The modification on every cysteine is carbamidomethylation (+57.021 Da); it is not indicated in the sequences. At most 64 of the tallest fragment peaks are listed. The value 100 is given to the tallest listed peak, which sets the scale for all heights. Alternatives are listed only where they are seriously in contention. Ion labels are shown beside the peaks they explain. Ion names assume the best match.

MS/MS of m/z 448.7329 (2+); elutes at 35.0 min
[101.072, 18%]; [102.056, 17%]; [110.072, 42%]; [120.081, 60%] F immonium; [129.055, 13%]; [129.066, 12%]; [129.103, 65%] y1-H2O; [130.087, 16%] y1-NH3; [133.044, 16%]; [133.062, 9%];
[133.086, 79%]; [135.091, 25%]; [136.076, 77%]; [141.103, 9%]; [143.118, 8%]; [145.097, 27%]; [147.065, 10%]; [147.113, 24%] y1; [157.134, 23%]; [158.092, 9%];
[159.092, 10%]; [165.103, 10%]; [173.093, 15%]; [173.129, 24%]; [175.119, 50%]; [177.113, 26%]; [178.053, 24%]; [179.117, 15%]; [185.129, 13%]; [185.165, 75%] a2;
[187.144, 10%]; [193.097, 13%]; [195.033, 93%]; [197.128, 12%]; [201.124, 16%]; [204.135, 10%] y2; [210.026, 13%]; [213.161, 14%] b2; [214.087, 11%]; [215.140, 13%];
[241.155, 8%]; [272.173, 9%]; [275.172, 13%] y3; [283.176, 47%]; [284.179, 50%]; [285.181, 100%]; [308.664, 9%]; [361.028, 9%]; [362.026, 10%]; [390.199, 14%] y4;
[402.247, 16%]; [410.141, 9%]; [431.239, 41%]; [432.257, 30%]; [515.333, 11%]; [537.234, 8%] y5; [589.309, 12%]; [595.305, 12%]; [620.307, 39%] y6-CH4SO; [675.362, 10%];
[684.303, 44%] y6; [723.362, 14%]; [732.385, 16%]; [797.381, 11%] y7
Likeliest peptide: VIFM[+15.9949]DAGK
Est. probability: 99%
Competing matches: none found
Formula: C40H65N9O12S | Matched intensity: 25% | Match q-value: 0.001 | Stretches of unproven order: none

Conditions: Protease for the digest: trypsin. For these measurements the instrument was Q Exactive and fragmentation was done by HCD.